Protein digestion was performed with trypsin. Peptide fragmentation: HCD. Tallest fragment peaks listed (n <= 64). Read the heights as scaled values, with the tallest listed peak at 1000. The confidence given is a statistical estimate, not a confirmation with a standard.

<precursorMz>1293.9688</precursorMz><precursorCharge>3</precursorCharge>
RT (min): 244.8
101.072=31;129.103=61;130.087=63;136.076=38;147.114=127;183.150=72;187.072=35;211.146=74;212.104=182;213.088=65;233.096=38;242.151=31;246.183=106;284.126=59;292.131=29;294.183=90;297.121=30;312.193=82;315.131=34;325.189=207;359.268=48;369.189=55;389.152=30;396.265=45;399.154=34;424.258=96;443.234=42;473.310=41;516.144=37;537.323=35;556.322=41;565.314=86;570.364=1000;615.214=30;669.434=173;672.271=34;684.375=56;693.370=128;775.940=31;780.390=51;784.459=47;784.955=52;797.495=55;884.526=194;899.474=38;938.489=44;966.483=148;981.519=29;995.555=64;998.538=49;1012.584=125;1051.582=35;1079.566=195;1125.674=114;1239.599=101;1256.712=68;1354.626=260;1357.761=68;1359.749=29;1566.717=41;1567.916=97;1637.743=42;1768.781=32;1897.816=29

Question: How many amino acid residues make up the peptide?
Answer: 34 residues in total.

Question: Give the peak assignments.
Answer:
m/z 147.114: y1
m/z 246.183: y2
m/z 359.268: y3
m/z 473.310: y4
m/z 570.364: y5
m/z 669.434: y6
m/z 797.495: y7
m/z 884.526: y8
m/z 1012.584: y9
m/z 1125.674: y10
m/z 1256.712: y11
m/z 1357.761: y12
m/z 784.459: y14++
m/z 213.088: b2
m/z 369.189: b3
m/z 565.314: b5
m/z 693.370: b6
m/z 966.483: b8
m/z 1079.566: b9
m/z 1239.599: b10
m/z 1354.626: b11
m/z 1566.717: b13
m/z 1637.743: b14
m/z 1768.781: b15
m/z 1897.816: b16
m/z 129.103: y1-H2O
m/z 130.087: y1-NH3
m/z 995.555: y9-NH3
m/z 775.940: y14-NH3++
m/z 938.489: a8
m/z 183.150: int(PL-CO)
m/z 187.072: int(DA)
m/z 211.146: int(PL)
m/z 212.104: int(PN)
m/z 233.096: int(TM)
m/z 242.151: int(LQ)
m/z 284.126: int(PDA)
m/z 294.183: int(TPL-H2O)
m/z 297.121: int(EQG-H2O)
m/z 312.193: int(TPL)
m/z 315.131: int(EQG)
m/z 325.189: int(PVQ)
m/z 389.152: int(LC[+57.0215]D)
m/z 399.154: int(DPDA)
m/z 424.258: int(VPNI)
m/z 443.234: int(PLTM)
m/z 556.322: int(PLTML)
m/z 672.271: int(PDAMEQ)
m/z 684.375: int(PLTMLQ)
m/z 101.072: imm. Q
m/z 784.955: y14++ 13C

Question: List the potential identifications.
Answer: [-17.0265]-QTRPVQSWLC[+57.0215]DPDAMEQGETPLTMLQSQVPNIVK (confidence 0.99)

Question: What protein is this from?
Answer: Cullin-associated NEDD8-dissociated protein 1 (CAND1, Q86VP6), residues 404 to 437.

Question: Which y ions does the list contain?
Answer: y1, y2, y3, y4, y5, y6, y7, y8, y9, y10, y11, y12 and y14.

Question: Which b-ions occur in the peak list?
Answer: b2, b3, b5, b6, b8, b9, b10, b11, b13, b14, b15 and b16.